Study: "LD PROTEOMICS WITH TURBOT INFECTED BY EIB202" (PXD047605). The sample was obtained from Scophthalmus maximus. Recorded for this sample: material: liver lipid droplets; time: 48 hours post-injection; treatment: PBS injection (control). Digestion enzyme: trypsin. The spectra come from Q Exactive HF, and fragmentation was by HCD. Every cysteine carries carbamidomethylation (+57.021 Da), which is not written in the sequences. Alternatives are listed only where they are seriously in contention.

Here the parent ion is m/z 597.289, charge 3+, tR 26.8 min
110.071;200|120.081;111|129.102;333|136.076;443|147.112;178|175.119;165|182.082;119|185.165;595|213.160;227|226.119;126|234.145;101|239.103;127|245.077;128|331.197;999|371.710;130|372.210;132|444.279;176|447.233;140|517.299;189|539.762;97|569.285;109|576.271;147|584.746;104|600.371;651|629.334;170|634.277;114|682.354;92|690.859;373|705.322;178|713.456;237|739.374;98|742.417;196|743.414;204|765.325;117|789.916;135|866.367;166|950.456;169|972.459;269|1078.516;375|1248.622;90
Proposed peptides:
#1 TRLEELDDLEEGSQR [firm]
PTMs: none
Elemental formula: C72H120N22O31
Bonds covered: 7 of 14
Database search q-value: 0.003
Assignments: 972.46 is b(8); 742.42 is b(6); 705.32 is y(6); 629.33 is b(5); 175.12 is y(1); 576.27 is y(5); 447.23 is y(4); 371.71 is b(6)^2+
Apparently also in the isolation window: LVTPHGESEQIGVIPSK, charge 3, m/z 597.66; its peaks: 147.11 is y(1); 213.16 is b(2); 234.15 is y(2); 331.20 is y(3); 600.37 is y(6); 713.46 is y(7); 950.46 is b(9); 1078.52 is b(10); 1248.62 is b(12)